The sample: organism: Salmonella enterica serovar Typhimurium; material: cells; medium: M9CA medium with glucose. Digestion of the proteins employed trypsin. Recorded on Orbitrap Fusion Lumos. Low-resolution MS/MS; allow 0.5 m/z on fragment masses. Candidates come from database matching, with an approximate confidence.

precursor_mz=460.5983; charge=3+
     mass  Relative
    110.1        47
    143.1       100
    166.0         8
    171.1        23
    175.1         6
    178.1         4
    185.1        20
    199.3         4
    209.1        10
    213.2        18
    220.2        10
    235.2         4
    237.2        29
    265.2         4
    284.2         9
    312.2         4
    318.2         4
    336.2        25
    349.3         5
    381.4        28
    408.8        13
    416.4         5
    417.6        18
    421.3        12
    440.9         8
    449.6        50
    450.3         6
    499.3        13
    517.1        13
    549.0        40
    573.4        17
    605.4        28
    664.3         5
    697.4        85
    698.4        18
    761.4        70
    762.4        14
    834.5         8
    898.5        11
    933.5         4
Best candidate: GLIVVHPM(+15.99)TALGR (prob. 0.99)
Calculated mass: 1378.7755 Da; Precursor error: -1.8 ppm; Bonds covered: 7 of 12; Observed mass: 1378.773 Da; Stretches of unproven order: G1-L2, M8-T9, A10-G12
Ion assignments:
mz,ion
143.1,a_2
761.4,y_7
449.6,y_8(2+)
110.1,H immonium
549.0,y_10(2+)
381.4,y_7(2+)
605.4,y_11(2+)
171.1,b_2
762.4,y_7 13C
499.3,y_9(2+) or y_5-H2O
898.5,y_8
284.2,b_3
440.9,y_8-H2O(2+)
175.1,y_1
664.3,y_6
416.4,y_4